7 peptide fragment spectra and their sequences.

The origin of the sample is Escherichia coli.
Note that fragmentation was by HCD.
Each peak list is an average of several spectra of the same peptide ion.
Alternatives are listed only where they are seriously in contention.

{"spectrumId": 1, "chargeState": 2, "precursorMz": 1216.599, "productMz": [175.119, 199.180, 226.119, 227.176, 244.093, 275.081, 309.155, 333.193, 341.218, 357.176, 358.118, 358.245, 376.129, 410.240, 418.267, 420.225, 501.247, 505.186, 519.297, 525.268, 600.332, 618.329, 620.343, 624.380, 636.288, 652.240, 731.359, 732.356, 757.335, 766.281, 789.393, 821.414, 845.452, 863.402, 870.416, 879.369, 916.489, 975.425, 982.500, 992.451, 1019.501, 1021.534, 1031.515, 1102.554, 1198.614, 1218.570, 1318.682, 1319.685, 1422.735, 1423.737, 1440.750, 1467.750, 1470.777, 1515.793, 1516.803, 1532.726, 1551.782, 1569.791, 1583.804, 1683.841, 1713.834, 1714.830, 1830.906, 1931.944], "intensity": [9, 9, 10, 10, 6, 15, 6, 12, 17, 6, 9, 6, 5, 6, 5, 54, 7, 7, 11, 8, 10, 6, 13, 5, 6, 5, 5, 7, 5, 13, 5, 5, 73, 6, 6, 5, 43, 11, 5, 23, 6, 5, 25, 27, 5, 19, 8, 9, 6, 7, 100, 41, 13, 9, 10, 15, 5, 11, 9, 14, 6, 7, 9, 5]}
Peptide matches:
- LINC(cam)TFNEPQLADAPQTVSWK [99%]
Modified residues: carbamidomethylation on C4
Ion assignments:
199.180 a2
226.119 int(PQ)
227.176 b2
244.093 int(NE)
275.081 int(NC(cam))
333.193 y2
341.218 b3
358.118 int(NC(cam)T-H2O)
376.129 int(NC(cam)T)
410.240 int(PQLA)
420.225 y3
501.247 b4
519.297 y4
525.268 int(PQLAD)
620.343 y5
731.359 b6-H2O
845.452 y7
863.402 b7
916.489 y8
975.425 b8-NH3
992.451 b8
1031.515 y9
1102.554 y10
1198.614 y11-NH3
1422.735 y13-H2O
1423.737 y13-H2O+i
1440.750 y13
1551.782 y14-H2O
1569.791 y14
1683.841 y15
1830.906 y16
1931.944 y17

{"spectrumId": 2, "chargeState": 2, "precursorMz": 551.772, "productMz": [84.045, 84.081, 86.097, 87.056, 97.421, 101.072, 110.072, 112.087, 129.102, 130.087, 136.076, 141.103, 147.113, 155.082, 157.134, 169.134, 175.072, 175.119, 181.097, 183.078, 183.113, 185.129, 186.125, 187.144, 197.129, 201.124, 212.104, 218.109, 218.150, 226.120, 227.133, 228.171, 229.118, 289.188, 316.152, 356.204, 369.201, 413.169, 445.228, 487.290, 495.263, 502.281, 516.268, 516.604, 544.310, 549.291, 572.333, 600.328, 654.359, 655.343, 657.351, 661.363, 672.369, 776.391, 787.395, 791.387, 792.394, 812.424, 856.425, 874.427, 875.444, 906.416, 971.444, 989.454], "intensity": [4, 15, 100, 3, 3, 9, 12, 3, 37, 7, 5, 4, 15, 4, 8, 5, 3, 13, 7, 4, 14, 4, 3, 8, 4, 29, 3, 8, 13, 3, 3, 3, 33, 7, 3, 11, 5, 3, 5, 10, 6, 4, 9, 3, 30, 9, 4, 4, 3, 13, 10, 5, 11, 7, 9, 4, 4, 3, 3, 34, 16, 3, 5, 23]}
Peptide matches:
- LDSDQGPTAAK [99%]
Modified residues: none
Ion assignments:
84.045 imm. Q-NH3
84.081 imm. K-NH3
86.097 imm. L/I
101.072 imm. Q
129.102 y1-H2O
130.087 y1-NH3
147.113 y1
155.082 int(GP)
201.124 a2
218.150 y2
229.118 b2
289.188 y3
316.152 b3
413.169 b4-H2O
487.290 y5
544.310 y6
654.359 y7-H2O
655.343 y7-NH3
672.369 y7
787.395 y8
856.425 y9-H2O
874.427 y9
875.444 y9+i
971.444 y10-H2O
989.454 y10

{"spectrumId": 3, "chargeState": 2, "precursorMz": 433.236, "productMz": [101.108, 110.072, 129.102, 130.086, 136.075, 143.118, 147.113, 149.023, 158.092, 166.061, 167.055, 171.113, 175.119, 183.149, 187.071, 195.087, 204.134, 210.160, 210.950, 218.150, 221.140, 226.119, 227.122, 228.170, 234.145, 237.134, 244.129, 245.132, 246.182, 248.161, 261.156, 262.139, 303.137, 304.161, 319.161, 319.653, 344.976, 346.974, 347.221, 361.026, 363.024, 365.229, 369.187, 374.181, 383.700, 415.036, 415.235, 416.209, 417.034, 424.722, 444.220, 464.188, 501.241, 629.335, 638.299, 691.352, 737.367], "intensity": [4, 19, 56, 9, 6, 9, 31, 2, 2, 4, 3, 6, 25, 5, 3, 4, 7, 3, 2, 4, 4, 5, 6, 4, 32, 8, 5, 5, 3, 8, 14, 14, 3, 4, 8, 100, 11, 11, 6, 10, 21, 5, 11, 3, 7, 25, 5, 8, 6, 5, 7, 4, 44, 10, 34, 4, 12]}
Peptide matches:
- KVHGGPDR [99%]
Modified residues: none
Ion assignments:
101.108 a1
110.072 imm. H
158.092 y1-NH3
175.119 y1
195.087 int(HG)
210.160 b2-H2O
228.170 b2
237.134 int(VH)
319.653 y6^2
347.221 b3-H2O
365.229 b3
369.187 y7^2
424.722 precursor-NH3^2
444.220 y4
501.241 y5
638.299 y6
691.352 b7
737.367 y7

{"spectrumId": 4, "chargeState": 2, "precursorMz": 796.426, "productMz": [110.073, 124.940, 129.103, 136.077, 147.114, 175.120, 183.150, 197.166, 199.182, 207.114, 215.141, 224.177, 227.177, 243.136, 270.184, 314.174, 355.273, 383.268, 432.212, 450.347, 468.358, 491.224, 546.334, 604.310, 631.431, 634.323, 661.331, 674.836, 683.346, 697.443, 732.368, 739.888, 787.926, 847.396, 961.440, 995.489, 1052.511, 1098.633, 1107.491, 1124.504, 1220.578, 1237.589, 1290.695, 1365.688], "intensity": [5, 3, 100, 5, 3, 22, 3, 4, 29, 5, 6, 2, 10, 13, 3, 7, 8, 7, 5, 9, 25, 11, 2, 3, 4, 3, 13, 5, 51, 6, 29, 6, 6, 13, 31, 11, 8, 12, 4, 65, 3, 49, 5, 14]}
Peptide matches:
- LIKLYNDAGISNDR [99%]
Modified residues: none
Ion assignments:
136.077 imm. Y
175.120 y1
199.182 a2
227.177 b2
355.273 b3
450.347 b4-H2O
468.358 b4
491.224 y4
604.310 y5
661.331 y6
674.836 y12-NH3^2
683.346 y12^2
732.368 y7
739.888 y13^2
847.396 y8
961.440 y9
1124.504 y10
1237.589 y11
1365.688 y12

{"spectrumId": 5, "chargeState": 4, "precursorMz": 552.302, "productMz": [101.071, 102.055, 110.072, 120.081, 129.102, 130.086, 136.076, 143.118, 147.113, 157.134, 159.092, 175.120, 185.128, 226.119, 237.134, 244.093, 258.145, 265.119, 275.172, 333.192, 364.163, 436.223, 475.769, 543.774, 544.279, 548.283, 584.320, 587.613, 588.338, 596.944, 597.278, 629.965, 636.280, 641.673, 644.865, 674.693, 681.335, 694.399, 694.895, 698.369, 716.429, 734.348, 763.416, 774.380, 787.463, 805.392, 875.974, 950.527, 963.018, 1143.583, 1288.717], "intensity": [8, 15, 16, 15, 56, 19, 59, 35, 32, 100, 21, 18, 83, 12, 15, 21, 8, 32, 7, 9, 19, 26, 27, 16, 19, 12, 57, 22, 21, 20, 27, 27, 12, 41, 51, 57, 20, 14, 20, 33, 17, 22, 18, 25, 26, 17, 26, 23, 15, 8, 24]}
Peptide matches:
- LAVGDPEHVPAGIYAKEALQK [99%]
Modified residues: none
Ion assignments:
101.071 imm. Q
102.055 imm. E
110.072 imm. H
129.102 y1-H2O
130.086 y1-NH3
136.076 imm. Y
147.113 y1
157.134 a2
185.128 b2
226.119 int(PAG)
237.134 int(HV)
258.145 y2-NH3
275.172 y2
364.163 int(PEH)
475.769 y8^2
543.774 b11^2
544.279 b11^2+i
584.320 y16^3
588.338 y5
641.673 y18^3
644.865 y12^2
674.693 y19^3
694.399 y13^2
694.895 y13^2+i
698.369 y20^3
716.429 y6
787.463 y7
875.974 y16^2
950.527 y8
1143.583 b12
1288.717 y12

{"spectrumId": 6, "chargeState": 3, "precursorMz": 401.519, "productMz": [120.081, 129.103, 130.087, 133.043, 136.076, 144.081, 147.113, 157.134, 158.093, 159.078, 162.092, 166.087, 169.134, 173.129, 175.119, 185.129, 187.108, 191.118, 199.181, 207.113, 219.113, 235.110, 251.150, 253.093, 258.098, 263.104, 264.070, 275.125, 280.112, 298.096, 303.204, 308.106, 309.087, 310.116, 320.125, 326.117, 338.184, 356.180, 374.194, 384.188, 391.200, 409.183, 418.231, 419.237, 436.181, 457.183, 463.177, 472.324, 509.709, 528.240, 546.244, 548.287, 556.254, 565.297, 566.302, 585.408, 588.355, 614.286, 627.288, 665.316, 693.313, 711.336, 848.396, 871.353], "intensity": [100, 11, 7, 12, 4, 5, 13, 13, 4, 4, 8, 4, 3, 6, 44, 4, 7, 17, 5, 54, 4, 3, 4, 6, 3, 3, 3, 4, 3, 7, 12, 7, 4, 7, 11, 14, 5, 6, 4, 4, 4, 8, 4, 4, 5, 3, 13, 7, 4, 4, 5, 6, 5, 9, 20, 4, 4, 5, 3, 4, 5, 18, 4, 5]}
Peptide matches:
- LAFGDHVHC(cam)F [99%]
Modified residues: carbamidomethylation on C9
Ion assignments:
120.081 imm. F
133.043 imm. C(cam)
157.134 a2
166.087 y1
185.129 b2
308.106 y2-H2O
310.116 int(GDH)
320.125 int(FGD)
326.117 y2
374.194 int(HVH)
409.183 int(GDHV)
436.181 y7^2
457.183 int(FGDH)
463.177 y3
871.353 y7

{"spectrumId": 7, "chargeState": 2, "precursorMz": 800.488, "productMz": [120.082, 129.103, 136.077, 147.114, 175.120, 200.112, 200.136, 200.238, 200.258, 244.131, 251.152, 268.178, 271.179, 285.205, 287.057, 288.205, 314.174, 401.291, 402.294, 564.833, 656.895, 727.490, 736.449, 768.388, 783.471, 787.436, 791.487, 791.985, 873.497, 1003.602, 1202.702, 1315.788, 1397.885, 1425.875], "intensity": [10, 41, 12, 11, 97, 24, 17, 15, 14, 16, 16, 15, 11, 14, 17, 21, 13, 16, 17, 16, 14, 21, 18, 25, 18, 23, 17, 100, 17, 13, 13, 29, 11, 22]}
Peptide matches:
- KRLQAFEGVVIAIR [99%]
Modified residues: none
Ion assignments:
120.082 imm. F
175.120 y1
268.178 b2-NH3
271.179 y2-NH3
285.205 b2
288.205 y2
564.833 b10^2
656.895 b12^2
727.490 y7
736.449 y13^2
791.487 precursor-H2O^2
791.985 precursor-NH3^2
873.497 b7
1003.602 y9
1202.702 y11
1315.788 y12
1397.885 a13
1425.875 b13